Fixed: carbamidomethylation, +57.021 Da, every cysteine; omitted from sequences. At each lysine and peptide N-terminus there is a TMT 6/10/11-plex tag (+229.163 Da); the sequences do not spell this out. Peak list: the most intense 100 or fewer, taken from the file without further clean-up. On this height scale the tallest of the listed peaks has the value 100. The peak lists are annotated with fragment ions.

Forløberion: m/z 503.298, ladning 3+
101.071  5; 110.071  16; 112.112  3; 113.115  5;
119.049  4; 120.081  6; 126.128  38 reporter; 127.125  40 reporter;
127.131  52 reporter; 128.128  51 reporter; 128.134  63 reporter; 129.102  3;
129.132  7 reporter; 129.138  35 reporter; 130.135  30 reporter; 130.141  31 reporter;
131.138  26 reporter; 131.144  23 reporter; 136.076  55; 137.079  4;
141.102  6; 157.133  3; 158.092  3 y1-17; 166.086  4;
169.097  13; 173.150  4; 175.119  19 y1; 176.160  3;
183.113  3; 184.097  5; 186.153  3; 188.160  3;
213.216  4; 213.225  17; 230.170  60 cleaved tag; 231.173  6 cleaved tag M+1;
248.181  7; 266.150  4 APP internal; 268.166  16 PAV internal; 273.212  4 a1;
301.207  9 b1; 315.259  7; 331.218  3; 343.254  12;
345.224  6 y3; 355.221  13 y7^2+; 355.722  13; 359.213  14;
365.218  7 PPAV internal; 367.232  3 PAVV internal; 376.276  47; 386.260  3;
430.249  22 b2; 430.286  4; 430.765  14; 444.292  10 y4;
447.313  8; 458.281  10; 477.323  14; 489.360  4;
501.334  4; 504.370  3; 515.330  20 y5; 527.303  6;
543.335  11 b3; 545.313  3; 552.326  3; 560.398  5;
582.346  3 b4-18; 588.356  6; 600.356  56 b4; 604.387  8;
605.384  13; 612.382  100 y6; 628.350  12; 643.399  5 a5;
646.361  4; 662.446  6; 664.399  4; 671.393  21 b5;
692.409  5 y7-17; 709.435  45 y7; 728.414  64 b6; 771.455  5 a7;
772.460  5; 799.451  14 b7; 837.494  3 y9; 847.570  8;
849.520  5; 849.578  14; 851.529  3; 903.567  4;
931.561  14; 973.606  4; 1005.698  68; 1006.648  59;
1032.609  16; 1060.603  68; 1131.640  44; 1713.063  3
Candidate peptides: {"AELGAGAPPAVVAR": "high, 99%"}
Modified residues: only the fixed ones
Calculated monoisotopic mass: 1506.8721 Da
Share of listed intensity explained: 56%
Cleavages seen: 12 of 13
Protein: MAP7 domain-containing protein 1 (MAP7D1, Q3KQU3)
Protein positions: 7-20
Protein's organism: Homo sapiens
Precursor neutral mass: 1506.872 Da

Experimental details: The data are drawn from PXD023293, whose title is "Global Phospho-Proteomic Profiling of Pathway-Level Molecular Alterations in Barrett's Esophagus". The sample material stems from Homo sapiens. Experimental condition: material: esophageal biopsy; multiplexed: Barrett's esophagus, paired adjacent normal and non-Barrett's control biopsies. The digest was prepared with trypsin. For these measurements the instrument was Q Exactive HF-X. Fragments with a clear isotope pattern were recalculated as singly charged ions.